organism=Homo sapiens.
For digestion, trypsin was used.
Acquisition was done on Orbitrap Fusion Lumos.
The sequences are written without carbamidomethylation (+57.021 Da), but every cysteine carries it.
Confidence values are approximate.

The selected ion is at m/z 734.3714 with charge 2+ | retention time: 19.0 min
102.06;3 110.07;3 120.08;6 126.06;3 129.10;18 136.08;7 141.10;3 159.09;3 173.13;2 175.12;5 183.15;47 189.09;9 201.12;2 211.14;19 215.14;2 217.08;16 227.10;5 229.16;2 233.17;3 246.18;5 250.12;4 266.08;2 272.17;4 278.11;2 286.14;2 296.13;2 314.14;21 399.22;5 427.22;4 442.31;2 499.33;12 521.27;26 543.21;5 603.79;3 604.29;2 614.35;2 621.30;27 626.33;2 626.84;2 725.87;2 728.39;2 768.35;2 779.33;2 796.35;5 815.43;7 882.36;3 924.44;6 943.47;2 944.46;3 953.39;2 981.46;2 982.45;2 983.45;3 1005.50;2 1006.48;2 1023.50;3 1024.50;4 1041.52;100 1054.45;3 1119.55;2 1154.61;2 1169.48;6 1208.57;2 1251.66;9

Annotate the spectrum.
ion	m/z
y2 +KV	246.18
y4 +PV	442.31
y5 +G	499.33
y6 +D	614.35
y8 +SN	815.43
y9 +E	944.46
y10 +P	1041.52
y10++	521.27
y11 +I	1154.61
y12 +P	1251.66
y12++	626.33
b2 +SE	217.08
b3 +P	314.14
b4 +I	427.22
y2-NH3	229.16
y10-NH3	1024.50
b3-H2O	296.13
a2	189.09
a3	286.14
a4	399.22
internal-PI-CO	183.15
internal-PI	211.14
internal-EP	227.10
imm E	102.06
y12++ isotope	626.84

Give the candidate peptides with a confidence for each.
* SEPIPESNDGPVKV: almost certain

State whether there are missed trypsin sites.
1, on the C-terminal side of K13.

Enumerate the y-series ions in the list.
y2, y4, y5, y6, y8, y9, y10, y11 and y12.

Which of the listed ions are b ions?
b2, b3 and b4.